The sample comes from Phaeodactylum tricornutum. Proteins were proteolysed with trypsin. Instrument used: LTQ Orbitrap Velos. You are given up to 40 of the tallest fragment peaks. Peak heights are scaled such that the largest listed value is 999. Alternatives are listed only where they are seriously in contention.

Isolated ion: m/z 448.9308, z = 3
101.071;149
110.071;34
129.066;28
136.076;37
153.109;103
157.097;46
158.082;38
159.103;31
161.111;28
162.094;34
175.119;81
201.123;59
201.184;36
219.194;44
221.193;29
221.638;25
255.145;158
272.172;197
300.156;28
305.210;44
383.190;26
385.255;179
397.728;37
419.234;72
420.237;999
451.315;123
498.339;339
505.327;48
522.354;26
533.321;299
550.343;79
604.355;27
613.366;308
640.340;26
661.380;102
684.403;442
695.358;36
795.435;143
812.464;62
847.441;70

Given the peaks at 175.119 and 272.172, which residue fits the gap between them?
With a residue mass of 97.053, proline (P) matches the gap of 97.053.

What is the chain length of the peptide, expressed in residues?
It contains 9 residues.

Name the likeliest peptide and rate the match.
[iTRAQ8plex]-DIQADILPR
Probability: 99%

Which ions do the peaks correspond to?
Q immonium 101.071 | y1+ 175.119 | y2-NH3+ 255.145 | y2+ 272.172 | internal ADI 300.156 | whole tag 305.210 | y3+ 385.255 | y7-H2O++ 397.728 | b1+ 420.237 | y4+ 498.339 | a2+ 505.327 | b2+ 533.321 | y5+ 613.366 | b3+ 661.380 | y6+ 684.403 | y7-NH3+ 795.435 | y7+ 812.464 | b5+ 847.441

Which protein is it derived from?
AP complex subunit sigma (PTTT1_LOCUS13760, A0A8J9X337), residues 52 to 60.

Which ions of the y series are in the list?
y1, y2, y3, y4, y5, y6 and y7.

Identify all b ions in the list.
b1, b2, b3 and b5.

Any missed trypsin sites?
The peptide contains none.